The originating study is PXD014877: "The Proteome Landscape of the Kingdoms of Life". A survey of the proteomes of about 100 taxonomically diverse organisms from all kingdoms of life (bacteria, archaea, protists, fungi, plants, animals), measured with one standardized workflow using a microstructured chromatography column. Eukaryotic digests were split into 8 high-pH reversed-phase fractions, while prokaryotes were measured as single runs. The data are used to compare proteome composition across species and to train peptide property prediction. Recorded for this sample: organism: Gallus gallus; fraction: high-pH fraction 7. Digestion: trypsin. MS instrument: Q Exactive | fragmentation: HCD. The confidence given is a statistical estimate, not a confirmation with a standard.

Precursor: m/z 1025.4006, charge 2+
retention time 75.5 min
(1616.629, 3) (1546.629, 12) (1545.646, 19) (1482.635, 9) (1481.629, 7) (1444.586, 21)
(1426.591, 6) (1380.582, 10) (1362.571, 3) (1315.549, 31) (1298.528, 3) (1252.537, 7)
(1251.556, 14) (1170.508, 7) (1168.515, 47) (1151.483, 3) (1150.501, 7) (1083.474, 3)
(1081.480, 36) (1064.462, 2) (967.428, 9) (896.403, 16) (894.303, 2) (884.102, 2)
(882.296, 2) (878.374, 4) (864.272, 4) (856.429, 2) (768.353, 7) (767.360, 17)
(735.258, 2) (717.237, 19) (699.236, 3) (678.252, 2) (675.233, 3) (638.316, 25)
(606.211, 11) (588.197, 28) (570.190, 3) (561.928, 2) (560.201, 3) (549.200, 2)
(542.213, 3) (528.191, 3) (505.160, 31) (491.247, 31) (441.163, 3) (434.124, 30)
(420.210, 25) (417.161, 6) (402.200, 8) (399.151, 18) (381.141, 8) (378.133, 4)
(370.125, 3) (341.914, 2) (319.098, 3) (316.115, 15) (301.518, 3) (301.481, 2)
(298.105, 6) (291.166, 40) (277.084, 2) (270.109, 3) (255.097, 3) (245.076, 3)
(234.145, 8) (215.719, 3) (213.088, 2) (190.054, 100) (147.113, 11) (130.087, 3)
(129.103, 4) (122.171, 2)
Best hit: [+42.0106]-M[+15.9949]EDATEM[+15.9949]SGGAEEFAEGSK
Assignment confidence: 99%
Close rivals: none found
Modifications: acetylation on the N-terminus, oxidation on M1 and oxidation on M7 | Calculated monoisotopic mass: 2048.7827 Da | Mass error: +1.9 ppm | Cleavages seen: 17 of 18 | Source protein: Heterogeneous nuclear ribonucleoprotein D-like (HNRNPDL, Q5ZI72) | Residues: 1-19 | Measured neutral mass: 2048.787 Da | Order taken from the database: none
Fragment ions: 129.103 y1-H2O | 130.087 y1-NH3 | 147.113 y1 | 190.054 b1 | 234.145 y2 | 245.076 int(ED) | 255.097 b2-CH4SO | 277.084 int(EM[+15.9949]) | 291.166 y3 | 298.105 int(EDA-H2O) | 316.115 int(EDA) | 319.098 b2 | 370.125 b3-CH4SO | 378.133 int(TEM[+15.9949]) | 402.200 y4-H2O | 417.161 int(EDAT) | 420.210 y4 | 434.124 b3 | 441.163 b4-CH4SO | 491.247 y5 | 505.160 b4 | 542.213 b5-CH4SO | 588.197 b5-H2O | 606.211 b5 | 638.316 y6 | 717.237 b6-H2O | 735.258 b6 | 767.360 y7 | 864.272 b7-H2O | 882.296 b7 | 896.403 y8 | 967.428 y9 | 1064.462 y11-NH3 | 1081.480 y11 | 1150.501 y12-H2O | 1151.483 y12-NH3 | 1168.515 y12 | 1251.556 y13-CH4SO | 1298.528 y13-NH3 | 1315.549 y13 | 1426.591 y14-H2O | 1444.586 y14 | 1545.646 y15